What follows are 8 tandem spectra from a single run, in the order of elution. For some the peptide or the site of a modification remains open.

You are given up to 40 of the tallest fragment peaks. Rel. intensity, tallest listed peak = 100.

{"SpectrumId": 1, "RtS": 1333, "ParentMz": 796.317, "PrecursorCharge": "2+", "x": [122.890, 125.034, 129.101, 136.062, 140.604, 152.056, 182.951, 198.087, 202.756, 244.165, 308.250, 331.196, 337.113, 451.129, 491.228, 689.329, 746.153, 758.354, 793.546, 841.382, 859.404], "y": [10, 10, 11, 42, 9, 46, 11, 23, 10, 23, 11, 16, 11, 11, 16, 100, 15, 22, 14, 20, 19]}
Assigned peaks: y1-H2O at 129.101, b3-H2O at 198.087, y2 at 244.165, y3 at 331.196, y4 at 491.228, y6 at 689.329, y7-H3PO4 at 758.354, y8-H3PO4 at 859.404
Peptide call: GSASSGSTTS[Phospho]PTC[Carbamidomethyl]SPK
Posterior probability: 0.90
Modifications: phosphorylation on S10 and carbamidomethylation on C13
Intensity explained: 51%
Organism: Homo sapiens
Observed mass: 1590.619 Da

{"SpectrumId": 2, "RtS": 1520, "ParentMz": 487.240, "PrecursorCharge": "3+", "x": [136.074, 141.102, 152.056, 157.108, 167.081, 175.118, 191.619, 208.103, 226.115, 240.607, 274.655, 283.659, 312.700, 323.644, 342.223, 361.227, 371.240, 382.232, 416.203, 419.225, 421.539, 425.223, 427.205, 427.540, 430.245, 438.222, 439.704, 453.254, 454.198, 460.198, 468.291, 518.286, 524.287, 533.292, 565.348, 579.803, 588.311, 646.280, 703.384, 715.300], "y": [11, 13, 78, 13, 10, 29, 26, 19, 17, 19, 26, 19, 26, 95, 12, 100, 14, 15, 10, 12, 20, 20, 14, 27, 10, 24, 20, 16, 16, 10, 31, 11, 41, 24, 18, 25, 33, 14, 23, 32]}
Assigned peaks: no assignments
Peptide call: unidentified
Observed mass: 1458.698 Da

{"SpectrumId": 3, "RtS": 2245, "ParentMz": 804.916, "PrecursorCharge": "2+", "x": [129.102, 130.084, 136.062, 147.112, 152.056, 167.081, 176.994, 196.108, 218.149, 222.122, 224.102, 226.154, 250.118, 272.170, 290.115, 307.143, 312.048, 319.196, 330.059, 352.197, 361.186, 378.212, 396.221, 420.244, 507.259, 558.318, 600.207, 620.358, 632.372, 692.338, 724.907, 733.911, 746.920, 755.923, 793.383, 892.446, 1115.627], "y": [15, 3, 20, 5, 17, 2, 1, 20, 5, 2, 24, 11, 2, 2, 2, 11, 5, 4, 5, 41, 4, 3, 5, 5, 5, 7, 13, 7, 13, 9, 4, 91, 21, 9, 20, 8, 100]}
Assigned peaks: y1-H2O at 129.102, y1-NH3 at 130.084, y1 at 147.112, y2 at 218.149, y3 at 319.196, b4-H3PO4 at 396.221, y4 at 420.244, y11^2 at 558.318, y6 at 620.358, prec-H3PO4^2 at 755.923, y11 at 1115.627
Peptide call: TS[Phospho]PKPAVVETVTTAK
Posterior probability: 0.70
Competing matches: T[Phospho]SPKPAVVETVTTAK (confidence 0.20)
The fragments leave the site open.
Organism: Homo sapiens
Observed mass: 1607.817 Da

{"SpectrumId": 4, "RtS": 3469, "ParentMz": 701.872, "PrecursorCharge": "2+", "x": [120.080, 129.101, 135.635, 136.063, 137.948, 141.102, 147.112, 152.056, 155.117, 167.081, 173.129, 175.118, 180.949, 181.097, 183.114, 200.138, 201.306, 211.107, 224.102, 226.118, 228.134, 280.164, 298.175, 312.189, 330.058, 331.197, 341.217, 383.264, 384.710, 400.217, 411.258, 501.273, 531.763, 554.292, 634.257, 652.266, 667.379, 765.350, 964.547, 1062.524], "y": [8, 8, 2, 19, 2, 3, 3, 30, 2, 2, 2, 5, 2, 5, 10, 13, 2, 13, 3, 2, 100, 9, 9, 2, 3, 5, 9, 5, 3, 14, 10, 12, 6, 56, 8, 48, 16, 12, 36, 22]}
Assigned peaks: y1-H2O at 129.101, y1 at 147.112, a2 at 200.138, b2-NH3 at 211.107, b2 at 228.134, internal PTV-H2O at 280.164, internal PTV at 298.175, internal LPT at 312.189, y3 at 331.197, b3 at 341.217, y4-H3PO4 at 400.217, internal LPTV at 411.258, y10^2 at 531.763, y6-H3PO4 at 554.292, y6-H2O at 634.257, y6 at 652.266, y7-H3PO4 at 667.379, y7 at 765.350, y10-H3PO4 at 964.547, y10 at 1062.524
Peptide call: INLPTVLPGS[Phospho]PSK
Posterior probability: 0.98
Modifications: phosphorylation on S10
Intensity explained: 77%
Organism: Homo sapiens
Observed mass: 1401.729 Da
Specificity: one end was not made by the enzyme

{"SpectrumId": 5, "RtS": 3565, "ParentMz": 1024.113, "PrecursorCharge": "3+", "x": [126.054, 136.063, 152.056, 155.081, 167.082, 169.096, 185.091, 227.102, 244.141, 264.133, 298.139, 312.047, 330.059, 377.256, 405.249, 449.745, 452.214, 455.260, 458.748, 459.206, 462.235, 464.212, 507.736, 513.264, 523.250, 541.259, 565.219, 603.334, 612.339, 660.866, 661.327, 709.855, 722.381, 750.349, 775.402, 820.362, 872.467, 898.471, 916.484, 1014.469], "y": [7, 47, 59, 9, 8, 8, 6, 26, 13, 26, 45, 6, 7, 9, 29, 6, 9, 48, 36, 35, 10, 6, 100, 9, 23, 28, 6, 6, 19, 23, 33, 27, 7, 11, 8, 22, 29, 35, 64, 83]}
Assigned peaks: b2-H2O at 155.081, internal PS-H2O at 167.082, internal AP at 169.096, internal PS at 185.091, internal PE at 227.102, internal APE at 298.139, internal PPPL at 405.249, b5-H2O at 452.214, y5 at 455.260, y10-H3PO4^2 at 458.748, y9^2 at 459.206, y10^2 at 507.736, a6 at 513.264, b6-H2O at 523.250, b6 at 541.259, y13-H3PO4^2 at 612.339, y14-H3PO4^2 at 660.866, y13^2 at 661.327, y14^2 at 709.855, y8-H3PO4 at 722.381, y8 at 820.362, y10-H3PO4 at 916.484, y10 at 1014.469
Peptide call: ATAPEAPS[Phospho]PPSADVNS[Phospho]PPPLPPPTS[Phospho]PGGPK
Posterior probability: 0.30
Competing matches: ATAPEAPSPPS[Phospho]ADVNS[Phospho]PPPLPPPTS[Phospho]PGGPK (confidence 0.10); ATAPEAPS[Phospho]PPS[Phospho]ADVNSPPPLPPPTS[Phospho]PGGPK (confidence 0.10)
The fragments leave the site open.
Observed mass: 3069.317 Da

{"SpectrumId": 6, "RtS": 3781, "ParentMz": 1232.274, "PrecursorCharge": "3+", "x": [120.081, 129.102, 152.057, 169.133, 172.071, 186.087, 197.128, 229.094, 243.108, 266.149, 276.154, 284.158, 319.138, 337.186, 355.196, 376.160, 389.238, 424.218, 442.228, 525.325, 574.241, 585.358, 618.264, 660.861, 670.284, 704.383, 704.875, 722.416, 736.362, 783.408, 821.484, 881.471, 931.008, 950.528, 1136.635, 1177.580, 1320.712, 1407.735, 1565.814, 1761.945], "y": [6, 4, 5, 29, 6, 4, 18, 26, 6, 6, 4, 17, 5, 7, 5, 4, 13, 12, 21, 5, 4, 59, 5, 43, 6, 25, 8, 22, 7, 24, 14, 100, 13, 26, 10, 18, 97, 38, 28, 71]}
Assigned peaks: immonium F at 120.081, y1-H2O at 129.102, internal VP-CO at 169.133, b2 at 172.071, internal GAG at 186.087, internal VP at 197.128, b3 at 229.094, internal NQ at 243.108, internal PVS-H2O at 266.149, y2 at 276.154, internal PVS at 284.158, internal GFN at 319.138, internal PVSA at 355.196, b4 at 376.160, y3 at 389.238, internal PVSAS at 442.228, y5 at 585.358, b6 at 618.264, y12^2 at 660.861, y13^2 at 704.383, y6 at 722.416, y15^2 at 783.408, y7 at 821.484, y17^2 at 881.471, y18^2 at 931.008, y8 at 950.528, y10 at 1136.635, y12 at 1320.712, y13 at 1407.735, y15 at 1565.814, y17 at 1761.945
Peptide call: [Carbamyl]-GAGFNQNNGAGSENFGLGVVPVSASPSSVEVHPVLEK
Posterior probability: 0.40
Observed mass: 3693.800 Da

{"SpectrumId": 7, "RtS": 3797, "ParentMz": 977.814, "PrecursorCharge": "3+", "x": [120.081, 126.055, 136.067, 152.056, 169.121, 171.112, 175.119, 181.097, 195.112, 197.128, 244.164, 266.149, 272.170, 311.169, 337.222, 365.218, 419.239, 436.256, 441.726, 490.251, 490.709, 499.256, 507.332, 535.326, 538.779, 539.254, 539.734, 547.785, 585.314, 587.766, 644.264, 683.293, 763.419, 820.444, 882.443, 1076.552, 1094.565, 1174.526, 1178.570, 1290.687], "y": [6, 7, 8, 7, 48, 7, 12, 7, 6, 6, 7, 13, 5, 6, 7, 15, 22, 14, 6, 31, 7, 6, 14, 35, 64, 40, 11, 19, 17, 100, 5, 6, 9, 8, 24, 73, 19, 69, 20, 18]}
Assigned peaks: immonium F at 120.081, y1 at 175.119, internal PP at 195.112, b2 at 197.128, internal PAP at 266.149, internal PAPV at 365.218, y3 at 419.239, internal PPLQ at 436.256, y8-H3PO4^2 at 441.726, y9-H3PO4^2 at 490.251, y8^2 at 490.709, b5 at 535.326, y10-H3PO4^2 at 538.779, y5-H3PO4 at 585.314, y10^2 at 587.766, y5 at 683.293, y8-H3PO4 at 882.443, y10-H3PO4 at 1076.552, y10 at 1174.526
Peptide call: VPPLQPM[Oxidation]GPTC[Carbamidomethyl]PTPAPVPPPEAPS[Phospho]PFR at M+1
Posterior probability: 0.60
Competing matches: VPPLQPMGPTC[Carbamidomethyl]P[Oxidation]TPAPVPPPEAPS[Phospho]PFR at M+1 (confidence 0.10); VPPLQPMGPTC[Carbamidomethyl]PTP[Oxidation]APVPPPEAPS[Phospho]PFR at M+1 (confidence 0.10); VPPLQPMGPTC[Carbamidomethyl]PTPAP[Oxidation]VPPPEAPS[Phospho]PFR at M+1 (confidence 0.10)
The fragments leave the site open.
Organism: Homo sapiens
Observed mass: 2930.420 Da (M+1 peak)

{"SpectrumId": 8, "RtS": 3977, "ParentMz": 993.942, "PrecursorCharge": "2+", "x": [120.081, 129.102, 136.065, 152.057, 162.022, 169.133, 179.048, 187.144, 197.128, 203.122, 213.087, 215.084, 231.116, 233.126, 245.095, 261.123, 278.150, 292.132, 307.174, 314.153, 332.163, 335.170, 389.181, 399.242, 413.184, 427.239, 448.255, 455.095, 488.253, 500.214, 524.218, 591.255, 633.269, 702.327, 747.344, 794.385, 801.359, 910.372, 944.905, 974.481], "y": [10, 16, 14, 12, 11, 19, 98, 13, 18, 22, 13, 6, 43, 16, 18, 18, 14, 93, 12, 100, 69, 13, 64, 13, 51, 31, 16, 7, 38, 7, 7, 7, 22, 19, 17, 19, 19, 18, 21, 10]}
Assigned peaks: internal PV-CO at 169.133, y1 at 179.048, internal PV at 197.128, a2 at 203.122, b2 at 231.116, internal PY-CO at 233.126, internal PM[Oxidation] at 245.095, internal PY at 261.123, y2 at 292.132, b3-H2O at 314.153, b3 at 332.163, internal PYQ at 389.181, internal PM[Oxidation]PA at 413.184, b4-H2O at 427.239, y4 at 488.253, internal PM[Oxidation]PAS at 500.214, internal PYQPM[Oxidation] at 633.269, y8 at 910.372
Peptide call: VMTIPYQPM[Oxidation]PASS[Phospho]PVIC[Carbamidomethyl]
Posterior probability: 0.70
Competing matches: VMTIPYQPM[Oxidation]PAS[Phospho]SPVIC[Carbamidomethyl] (confidence 0.20)
The fragments leave the site open.
Organism: Homo sapiens
Observed mass: 1985.869 Da

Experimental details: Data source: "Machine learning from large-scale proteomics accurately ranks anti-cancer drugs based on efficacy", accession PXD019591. Source organism: Homo sapiens. Experimental condition: material: cancer cell line. The peptides come from proteins digested with trypsin. MS/MS acquired on Q Exactive Plus.